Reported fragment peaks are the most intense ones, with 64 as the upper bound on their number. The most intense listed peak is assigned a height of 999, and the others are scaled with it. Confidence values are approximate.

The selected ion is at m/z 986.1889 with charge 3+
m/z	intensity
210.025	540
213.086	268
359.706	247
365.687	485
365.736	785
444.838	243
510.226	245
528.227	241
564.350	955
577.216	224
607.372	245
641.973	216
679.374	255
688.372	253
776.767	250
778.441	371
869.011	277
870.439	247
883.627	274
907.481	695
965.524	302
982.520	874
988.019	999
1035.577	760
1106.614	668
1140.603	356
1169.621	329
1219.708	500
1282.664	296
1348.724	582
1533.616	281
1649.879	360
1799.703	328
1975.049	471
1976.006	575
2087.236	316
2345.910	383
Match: KFETLSYLPDLSDVELAKEVDYLLR 0.90
PTMs: none; Chemical formula: C136H214N30O43; Calculated monoisotopic mass: 2955.5481 Da; Error: -1.1 ppm; Bonds covered: 11 of 24; Observed mass: 2955.545 Da; Order not fixed by the main ion series: K1-L5, S6-L8, P9-L11, S12-V14, Y22-R25
Fragment assignments:
564.350  y4
679.374  y5
778.441  y6
907.481  y7
1035.577  y8
1106.614  y9
1219.708  y10
1348.724  y11
1649.879  y14
1975.049  y17
988.019  y17^2+
1169.621  y20^2+
982.520  b8
688.372  b6-18
213.086  PD internal
528.227  PDLSD internal

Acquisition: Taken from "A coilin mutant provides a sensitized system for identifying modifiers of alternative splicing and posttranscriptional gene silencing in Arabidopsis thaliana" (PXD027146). Organism of origin: Arabidopsis thaliana. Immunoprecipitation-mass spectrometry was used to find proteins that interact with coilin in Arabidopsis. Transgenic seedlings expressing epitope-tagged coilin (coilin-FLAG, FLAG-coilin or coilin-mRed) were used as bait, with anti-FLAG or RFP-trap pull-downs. Experimental condition: strain: Col-0; material: seedlings; time: 2 weeks old. Digest: trypsin. Instrument: Q Exactive (fragmentation by HCD).